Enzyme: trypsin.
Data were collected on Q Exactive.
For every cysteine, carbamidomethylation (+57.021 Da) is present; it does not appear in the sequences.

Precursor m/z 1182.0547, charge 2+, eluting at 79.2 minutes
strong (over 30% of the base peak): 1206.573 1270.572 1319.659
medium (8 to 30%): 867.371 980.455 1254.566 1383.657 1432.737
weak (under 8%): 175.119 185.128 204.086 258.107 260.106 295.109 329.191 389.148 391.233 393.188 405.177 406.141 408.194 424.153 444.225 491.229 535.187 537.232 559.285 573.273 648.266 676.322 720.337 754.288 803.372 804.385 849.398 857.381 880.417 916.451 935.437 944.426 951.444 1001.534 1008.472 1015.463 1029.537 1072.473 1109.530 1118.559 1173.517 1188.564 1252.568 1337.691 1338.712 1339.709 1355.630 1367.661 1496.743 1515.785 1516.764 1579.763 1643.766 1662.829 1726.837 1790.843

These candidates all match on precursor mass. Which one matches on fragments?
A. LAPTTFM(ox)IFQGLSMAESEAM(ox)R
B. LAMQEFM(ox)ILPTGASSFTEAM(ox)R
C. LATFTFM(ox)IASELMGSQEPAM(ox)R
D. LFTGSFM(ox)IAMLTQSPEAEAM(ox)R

LAMQEFM(ox)ILPTGASSFTEAM(ox)R, option B. Totals of matched b and y ions: 3 for A, 16 for B, 3 for C and 2 for D.

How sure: 99%
Peak labels: {"175.119": "y(1)", "185.128": "b(2)", "329.191": "y(3)-64", "389.148": "int MQE", "393.188": "y(3)", "405.177": "int QEF", "406.141": "int EFM(ox)-18", "408.194": "int FM(ox)I", "424.153": "int EFM(ox)", "444.225": "b(4)", "559.285": "y(5)-64", "573.273": "b(5)", "720.337": "b(6)", "803.372": "b(7)-64", "857.381": "y(7)", "867.371": "b(7)", "880.417": "y(8)-64", "951.444": "y(17)-18^2+", "980.455": "b(8)", "1008.472": "y(10)-64", "1029.537": "b(9)-64", "1072.473": "y(10)", "1173.517": "y(11)", "1206.573": "y(12)-64", "1252.568": "y(12)-18", "1270.572": "y(12)", "1319.659": "y(13)-64", "1383.657": "y(13)", "1432.737": "y(14)-64", "1496.743": "y(14)", "1643.766": "y(15)", "1726.837": "y(16)-64", "1790.843": "y(16)"}